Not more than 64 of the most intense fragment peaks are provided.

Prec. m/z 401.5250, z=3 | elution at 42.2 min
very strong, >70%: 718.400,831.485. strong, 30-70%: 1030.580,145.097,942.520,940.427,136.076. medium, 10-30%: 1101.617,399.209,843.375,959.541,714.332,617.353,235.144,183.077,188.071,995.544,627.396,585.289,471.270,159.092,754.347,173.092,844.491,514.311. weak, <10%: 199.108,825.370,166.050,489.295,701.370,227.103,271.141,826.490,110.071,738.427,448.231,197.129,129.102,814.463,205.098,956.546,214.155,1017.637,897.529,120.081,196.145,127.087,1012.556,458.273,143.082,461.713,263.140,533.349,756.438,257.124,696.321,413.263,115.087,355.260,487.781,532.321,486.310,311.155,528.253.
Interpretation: VYPEEHSRW
Match confidence: 0.99
Chemical formula: C55H75N15O16
Explained intensity: 21%
Source protein: Arginine/serine-rich protein 1 (RSRP1, Q9BUV0)
Residues: 146-154
Protein's organism: Homo sapiens
Residues whose order the peaks leave open: V1-Y2, S7-R8
Labelled peaks: 110.07 (H immonium), 136.08 (Y immonium), 159.09 (W immonium), 205.10 (y1), 235.14 (a2), 263.14 (b2), 448.23 (y3), 461.71 (y7-18^2), 585.29 (y4), 696.32 (y5-18), 714.33 (y5), 825.37 (y6-18), 843.38 (y6), 940.43 (y7)
Probably mixed in: TAAQITQRKW [z=3] - 173.09 (b2), 489.30 (y3), 617.35 (y4), 718.40 (y5), 831.49 (y6), 959.54 (y7), 1030.58 (y8), 1101.62 (y9)

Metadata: Species: Homo sapiens. Frozen tumour tissue was homogenised and lysed in CHAPS. MHC I complexes were immunoprecipitated with W6/32, eluted with acid and peptides desalted on C18 stage tips. Runs used a nanoLC Aurora 25 cm C18 column with a 106 min gradient on an Orbitrap Ascend in DDA mode. Sample details: material: primary tumor tissue (colon); clinical group: colorectal adenocarcinoma; extract: HLA class I peptides (W6/32 immunoprecipitation). Take into account that no protease digestion was applied to these peptides. Mass spectrometer: Orbitrap Ascend.